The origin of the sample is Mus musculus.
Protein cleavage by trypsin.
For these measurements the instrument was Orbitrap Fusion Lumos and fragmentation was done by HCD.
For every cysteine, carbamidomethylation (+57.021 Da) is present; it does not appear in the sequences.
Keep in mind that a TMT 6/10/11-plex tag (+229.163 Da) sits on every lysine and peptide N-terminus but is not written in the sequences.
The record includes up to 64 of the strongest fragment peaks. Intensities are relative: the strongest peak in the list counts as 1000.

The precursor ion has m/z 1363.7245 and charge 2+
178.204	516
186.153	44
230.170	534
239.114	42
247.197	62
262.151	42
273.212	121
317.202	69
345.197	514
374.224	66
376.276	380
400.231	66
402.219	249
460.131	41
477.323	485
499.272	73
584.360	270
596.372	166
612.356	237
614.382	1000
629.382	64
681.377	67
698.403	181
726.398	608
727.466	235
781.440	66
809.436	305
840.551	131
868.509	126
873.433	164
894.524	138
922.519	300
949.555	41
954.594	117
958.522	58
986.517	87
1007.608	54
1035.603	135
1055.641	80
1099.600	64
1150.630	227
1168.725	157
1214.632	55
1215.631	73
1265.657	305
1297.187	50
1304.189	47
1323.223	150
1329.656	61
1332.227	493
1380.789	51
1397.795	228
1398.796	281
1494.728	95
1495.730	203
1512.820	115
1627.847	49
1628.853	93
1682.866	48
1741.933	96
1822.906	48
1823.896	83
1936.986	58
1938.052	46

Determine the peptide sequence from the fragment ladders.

The precursor appears at m/z 1363.7245 with charge 2+; its neutral mass is 2725.434 Da.

The y-ion series, read from the C-terminus, with a start of 19.018 (water plus a proton):
y1 376.276: +357.258 = K(+229.16)
y2 477.323: +101.047 = T
y3 614.382: +137.059 = H
y4 727.466: +113.084 = L/I
y5 840.551: +113.085 = L/I
y6 954.594: +114.043 = N
y7 1055.641: +101.047 = T
y8 1168.725: +113.084 = L/I
y(n) 1397.795: +229.070 = a gap consistent with D + N
y(n) 1512.820: +115.025 = D
y(n) 1627.847: +115.027 = D
From the final y ion to the whole peptide (MH+): 1098.59 = a gap, not read here

The b ladder begins at 1.007 (a proton) and is read from the N-terminus:
b1 345.197: +344.190 = D with the terminal +229.16
b2 402.219: +57.022 = G
b3 499.272: +97.053 = P
b4 612.356: +113.084 = L/I
b5 726.398: +114.042 = N
b6 873.433: +147.035 = M(+15.99)
b7 986.517: +113.084 = L/I
b8 1099.600: +113.083 = L/I
b9 1214.632: +115.032 = D
b10 1329.656: +115.024 = D

These singly charged ions give only part of the sequence: DGPLNM(+15.99)LLDD{229.070}LTNLLHTK. Leu and Ile weigh the same, so both are written L.

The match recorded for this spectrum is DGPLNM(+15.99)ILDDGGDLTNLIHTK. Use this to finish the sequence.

229.070: GGD, 229.070 by calculation
Its calculated mass is 2725.436 Da, and the precursor gives 2725.434.

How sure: secure
Marked peaks: 376.276 -> y1 | 477.323 -> y2 | 614.382 -> y3 | 727.466 -> y4 | 840.551 -> y5 | 954.594 -> y6 | 1055.641 -> y7 | 1168.725 -> y8 | 1397.795 -> y11 | 1512.820 -> y12 | 1627.847 -> y13 | 345.197 -> b1 | 402.219 -> b2 | 499.272 -> b3 | 612.356 -> b4 | 726.398 -> b5 | 873.433 -> b6 | 986.517 -> b7 | 1099.600 -> b8 | 1214.632 -> b9 | 1329.656 -> b10 | 596.372 -> y3-H2O | 809.436 -> b6-CH4SO | 922.519 -> b7-CH4SO | 1035.603 -> b8-CH4SO | 1150.630 -> b9-CH4SO | 1265.657 -> b10-CH4SO | 1494.728 -> b13-CH4SO | 1822.906 -> b16-CH4SO | 317.202 -> a1 | 374.224 -> a2 | 584.360 -> a4 | 698.403 -> a5 | 958.522 -> a7 | 239.114 -> int(HT) | 230.170 -> whole tag | 1215.631 -> b9 isotope | 1398.796 -> y11 isotope | 1628.853 -> y13 isotope | 1823.896 -> b16-CH4SO isotope